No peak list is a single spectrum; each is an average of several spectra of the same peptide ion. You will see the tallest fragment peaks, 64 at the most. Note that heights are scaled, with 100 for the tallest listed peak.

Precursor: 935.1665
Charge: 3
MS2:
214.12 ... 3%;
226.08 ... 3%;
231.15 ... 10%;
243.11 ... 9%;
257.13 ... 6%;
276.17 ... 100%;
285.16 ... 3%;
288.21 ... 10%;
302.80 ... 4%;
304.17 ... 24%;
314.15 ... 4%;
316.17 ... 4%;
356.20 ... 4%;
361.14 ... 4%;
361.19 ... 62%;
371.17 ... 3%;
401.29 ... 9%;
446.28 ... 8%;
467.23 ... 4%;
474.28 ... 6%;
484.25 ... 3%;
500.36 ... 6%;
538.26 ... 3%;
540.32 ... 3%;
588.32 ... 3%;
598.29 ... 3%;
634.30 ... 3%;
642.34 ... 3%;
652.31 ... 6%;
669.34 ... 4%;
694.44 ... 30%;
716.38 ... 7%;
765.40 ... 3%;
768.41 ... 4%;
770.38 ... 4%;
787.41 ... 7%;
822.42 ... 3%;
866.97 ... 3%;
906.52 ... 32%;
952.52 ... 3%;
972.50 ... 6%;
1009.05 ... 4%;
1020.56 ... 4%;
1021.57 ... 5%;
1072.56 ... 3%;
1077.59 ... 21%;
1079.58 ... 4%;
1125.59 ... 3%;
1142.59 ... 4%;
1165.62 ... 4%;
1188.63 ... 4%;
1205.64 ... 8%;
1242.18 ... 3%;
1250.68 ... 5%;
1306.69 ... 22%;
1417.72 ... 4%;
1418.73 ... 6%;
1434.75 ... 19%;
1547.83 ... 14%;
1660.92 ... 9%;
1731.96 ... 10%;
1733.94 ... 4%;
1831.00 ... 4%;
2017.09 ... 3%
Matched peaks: y2 = 288.21, y3 = 401.29, y4 = 500.36, y6 = 694.44, y8 = 906.52, y9 = 1020.56, y10 = 1077.59, y11 = 1205.64, y12 = 1306.69, y13 = 1434.75, y14 = 1547.83, y15 = 1660.92, y16 = 1731.96, y17 = 1831.00, b10 = 1072.56, y11-17 = 1188.63, y13-17 = 1417.72, b7-18 = 770.38, b11-18 = 1125.59, internal-QAG = 257.13, internal-GIN = 285.16, internal-NQA = 314.15, internal-INQ = 356.20, internal-NQAG = 371.17, y9 isotope = 1021.57, y13-17 isotope = 1418.73
Interpretation: [+58.0055]-FVGINQAGQVALLQTQGNPDGHVILR (very strong, 99%)
Mods: carboxymethylation on the N-terminus | Chemical formula: C123H199N37O38 | Theoretical neutral mass: 2802.4777 Da | Share of listed intensity explained: 42% | Protein: Phospho-2-dehydro-3-deoxyheptonate aldolase, Tyr-sensitive (aroF, P00888) | Residues: 210-235 | Protein's organism: Escherichia coli

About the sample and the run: Species: Escherichia coli. Fragmented using HCD.